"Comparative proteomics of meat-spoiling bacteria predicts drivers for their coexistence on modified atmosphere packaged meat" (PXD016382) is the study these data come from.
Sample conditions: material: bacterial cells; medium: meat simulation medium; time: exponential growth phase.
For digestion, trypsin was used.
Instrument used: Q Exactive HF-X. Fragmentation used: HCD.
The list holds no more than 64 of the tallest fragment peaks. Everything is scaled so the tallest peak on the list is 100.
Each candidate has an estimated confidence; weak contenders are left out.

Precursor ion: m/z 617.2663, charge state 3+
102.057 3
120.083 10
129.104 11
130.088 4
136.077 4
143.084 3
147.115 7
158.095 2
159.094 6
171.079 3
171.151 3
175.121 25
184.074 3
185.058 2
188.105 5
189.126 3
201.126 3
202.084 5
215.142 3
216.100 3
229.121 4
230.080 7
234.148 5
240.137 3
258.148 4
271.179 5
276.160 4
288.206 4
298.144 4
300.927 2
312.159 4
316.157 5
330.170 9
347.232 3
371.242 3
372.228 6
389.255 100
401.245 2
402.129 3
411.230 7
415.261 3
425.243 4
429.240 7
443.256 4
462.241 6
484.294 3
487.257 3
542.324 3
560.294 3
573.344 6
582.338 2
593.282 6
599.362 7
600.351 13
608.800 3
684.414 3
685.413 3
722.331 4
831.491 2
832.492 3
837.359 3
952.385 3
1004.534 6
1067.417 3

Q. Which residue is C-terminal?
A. Lysine, written K.

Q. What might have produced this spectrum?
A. NTEKYFDDDEMWEK, 0.99

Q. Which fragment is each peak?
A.
  129.104 y1-H2O
  120.083 imm(F)
  147.115 y1
  593.282 y4
  462.241 y3
  159.094 imm(W)
  188.105 a2
  130.088 y1-NH3
  258.148 y2-H2O
  276.160 y2
  136.077 imm(Y)
  722.331 y5
  216.100 b2
  952.385 y7
  1067.417 y8
  102.057 imm(E)
  837.359 y6

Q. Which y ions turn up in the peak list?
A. y1, y2, y3, y4, y5, y6, y7 and y8.

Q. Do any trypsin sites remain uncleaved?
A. 1 (after K4).

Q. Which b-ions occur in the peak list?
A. b2.